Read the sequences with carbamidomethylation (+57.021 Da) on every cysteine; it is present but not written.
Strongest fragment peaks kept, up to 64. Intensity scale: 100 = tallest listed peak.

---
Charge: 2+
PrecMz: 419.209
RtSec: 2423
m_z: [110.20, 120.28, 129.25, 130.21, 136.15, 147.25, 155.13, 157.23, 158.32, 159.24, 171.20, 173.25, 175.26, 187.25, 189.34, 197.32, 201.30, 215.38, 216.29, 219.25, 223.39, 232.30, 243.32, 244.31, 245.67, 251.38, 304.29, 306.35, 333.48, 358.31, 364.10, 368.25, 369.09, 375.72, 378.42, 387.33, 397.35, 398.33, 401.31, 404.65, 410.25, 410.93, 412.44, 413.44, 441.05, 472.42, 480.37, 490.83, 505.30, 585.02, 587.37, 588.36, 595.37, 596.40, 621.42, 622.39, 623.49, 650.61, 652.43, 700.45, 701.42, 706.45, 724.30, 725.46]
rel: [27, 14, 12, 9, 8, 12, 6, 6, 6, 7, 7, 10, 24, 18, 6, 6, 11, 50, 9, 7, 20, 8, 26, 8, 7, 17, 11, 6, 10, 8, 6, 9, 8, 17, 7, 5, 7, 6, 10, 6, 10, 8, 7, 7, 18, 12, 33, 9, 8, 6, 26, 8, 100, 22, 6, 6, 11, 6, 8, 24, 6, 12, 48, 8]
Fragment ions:
ion	m/z
imm(F)	120.28
y1-18	157.23
y1	175.26
a2	215.38
y2	232.30
b2	243.32
y3	333.48
b3	358.31
parent-18^2	410.25
y4	480.37
b4	505.30
y5	595.37
y5+i	596.40
y6-18	706.45
y6	724.30
y6+i	725.46
Interpretation: LEDFTGR
Confidence in the match: very high
PTMs: none | Chemical formula: C36H56N10O13 | Calculated mass: 836.4028 Da | Backbone bonds with an ion: 6 of 6 | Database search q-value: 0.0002 | From protein: Guanylate cyclase soluble subunit alpha-1 (Gucy1a1, Q9ERL9) | Position in protein: 390-396 | Observed mass: 836.403 Da | Order taken from the database: none

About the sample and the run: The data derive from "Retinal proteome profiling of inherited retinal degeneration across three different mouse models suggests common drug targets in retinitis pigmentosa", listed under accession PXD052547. The specimen is from Mus musculus. The sample: material: retina; genotype: RhoP23H/WT heterozygous; health: retinitis pigmentosa model (autosomal dominant). The protein sample was treated with trypsin for digestion. For these measurements the instrument was Orbitrap Fusion Lumos and fragmentation was done by HCD. Low-resolution MS/MS; allow 0.5 m/z on fragment masses.